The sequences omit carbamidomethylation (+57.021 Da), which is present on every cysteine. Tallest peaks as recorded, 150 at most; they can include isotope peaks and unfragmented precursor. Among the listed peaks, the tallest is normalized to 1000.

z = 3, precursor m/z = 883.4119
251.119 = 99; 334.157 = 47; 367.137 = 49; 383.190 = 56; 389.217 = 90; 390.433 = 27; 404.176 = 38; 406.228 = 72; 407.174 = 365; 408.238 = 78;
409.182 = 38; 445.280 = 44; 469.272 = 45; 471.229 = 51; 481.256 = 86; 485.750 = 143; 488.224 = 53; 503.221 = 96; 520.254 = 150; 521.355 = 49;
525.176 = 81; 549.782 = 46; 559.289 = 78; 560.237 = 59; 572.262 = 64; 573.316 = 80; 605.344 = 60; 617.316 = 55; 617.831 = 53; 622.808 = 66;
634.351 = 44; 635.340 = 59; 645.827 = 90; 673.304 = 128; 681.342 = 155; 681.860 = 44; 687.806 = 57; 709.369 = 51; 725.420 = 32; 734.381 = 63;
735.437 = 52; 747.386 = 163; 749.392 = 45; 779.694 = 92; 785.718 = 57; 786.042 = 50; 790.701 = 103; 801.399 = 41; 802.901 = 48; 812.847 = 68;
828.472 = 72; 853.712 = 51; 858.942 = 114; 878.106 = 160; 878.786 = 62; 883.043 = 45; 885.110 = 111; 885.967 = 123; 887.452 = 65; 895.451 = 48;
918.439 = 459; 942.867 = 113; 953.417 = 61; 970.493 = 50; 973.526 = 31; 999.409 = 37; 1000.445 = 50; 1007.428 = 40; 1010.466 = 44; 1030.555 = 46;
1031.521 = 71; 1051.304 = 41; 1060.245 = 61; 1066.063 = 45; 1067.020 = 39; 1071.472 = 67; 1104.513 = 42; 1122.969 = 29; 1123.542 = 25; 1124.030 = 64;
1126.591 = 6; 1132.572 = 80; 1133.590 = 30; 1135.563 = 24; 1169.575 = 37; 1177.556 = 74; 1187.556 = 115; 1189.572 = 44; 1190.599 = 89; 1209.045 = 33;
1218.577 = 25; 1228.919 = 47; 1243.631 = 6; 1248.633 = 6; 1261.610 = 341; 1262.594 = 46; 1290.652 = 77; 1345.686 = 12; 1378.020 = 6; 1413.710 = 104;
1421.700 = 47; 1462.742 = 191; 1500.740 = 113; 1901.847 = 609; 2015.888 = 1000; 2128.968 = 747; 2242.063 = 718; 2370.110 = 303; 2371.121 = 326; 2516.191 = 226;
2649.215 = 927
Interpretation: MFQLINPQYHFSEDYLECVSK (probable)
Modified residues: only the fixed ones
Precursor error: +2.0 ppm
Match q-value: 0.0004
Taxon: Homo sapiens
Observed mass: 2647.214 Da
Residues whose order the peaks leave open: M1-F2, P7-Y9, H10-K21
Fragment assignments: 251.12 = a2, 389.22 = int(FQL), 407.17 = b3, 520.25 = b4, 747.39 = b6, 1135.56 = b9, 1901.85 = y15, 2015.89 = y16, 2128.97 = y17, 2242.06 = y18, 2370.11 = y19, 2371.12 = y19 13C

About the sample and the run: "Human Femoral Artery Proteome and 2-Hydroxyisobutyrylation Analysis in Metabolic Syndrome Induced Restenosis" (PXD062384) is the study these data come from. Sample from Homo sapiens. The enzyme used for digestion was trypsin. These spectra were measured on timsTOF Pro. Multiply charged fragments may be listed at their singly charged m/z, since the data were charge-deconvoluted.